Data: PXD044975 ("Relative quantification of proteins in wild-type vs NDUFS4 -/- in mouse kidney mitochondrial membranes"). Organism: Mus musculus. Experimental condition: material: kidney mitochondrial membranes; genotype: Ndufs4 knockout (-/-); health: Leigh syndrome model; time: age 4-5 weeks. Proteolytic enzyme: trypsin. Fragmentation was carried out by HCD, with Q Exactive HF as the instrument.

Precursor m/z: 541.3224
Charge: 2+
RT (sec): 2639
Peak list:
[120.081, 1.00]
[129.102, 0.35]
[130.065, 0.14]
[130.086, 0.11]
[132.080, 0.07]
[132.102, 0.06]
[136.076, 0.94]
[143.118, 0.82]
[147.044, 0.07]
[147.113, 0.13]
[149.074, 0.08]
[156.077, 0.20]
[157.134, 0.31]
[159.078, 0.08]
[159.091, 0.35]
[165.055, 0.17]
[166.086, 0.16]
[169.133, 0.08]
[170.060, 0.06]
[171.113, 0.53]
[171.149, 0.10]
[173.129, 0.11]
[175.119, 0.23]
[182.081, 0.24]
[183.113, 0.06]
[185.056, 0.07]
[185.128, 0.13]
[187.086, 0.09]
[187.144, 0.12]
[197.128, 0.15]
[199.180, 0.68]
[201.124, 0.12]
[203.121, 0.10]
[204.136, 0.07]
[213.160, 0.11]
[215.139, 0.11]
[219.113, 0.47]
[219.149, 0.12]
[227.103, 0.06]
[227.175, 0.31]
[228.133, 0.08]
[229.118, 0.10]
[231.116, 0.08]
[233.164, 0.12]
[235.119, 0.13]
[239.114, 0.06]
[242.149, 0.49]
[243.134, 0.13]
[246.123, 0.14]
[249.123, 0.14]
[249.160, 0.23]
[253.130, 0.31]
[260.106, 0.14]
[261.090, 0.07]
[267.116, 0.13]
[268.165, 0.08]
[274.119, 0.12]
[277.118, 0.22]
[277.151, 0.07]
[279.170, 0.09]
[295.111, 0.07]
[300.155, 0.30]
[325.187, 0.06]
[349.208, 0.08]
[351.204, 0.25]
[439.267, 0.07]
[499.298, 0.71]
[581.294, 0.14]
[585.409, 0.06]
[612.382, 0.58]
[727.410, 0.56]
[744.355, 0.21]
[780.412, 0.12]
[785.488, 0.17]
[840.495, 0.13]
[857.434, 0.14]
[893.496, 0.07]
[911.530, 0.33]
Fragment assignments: y1 = 175.119; y5 = 499.298; y6 = 612.382; y7 = 727.410; y8 = 840.495; y9 = 911.530; b2 = 171.113; b3 = 242.149; a2 = 143.118; internal-GLG = 228.133; internal-LPG = 268.165; internal-AID = 300.155; internal-PGLG = 325.187
Best candidate: AVAIDLPGLGR
Estimated confidence: secure
Calculated monoisotopic mass: 1080.6291 Da | Error: +1.0 ppm | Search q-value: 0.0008 | From protein: Putative protein-lysine deacylase ABHD14B (Abhd14b, Q8VCR7) | Location: 64-74 | Order not fixed by the main ion series: A1-V2, P7-G10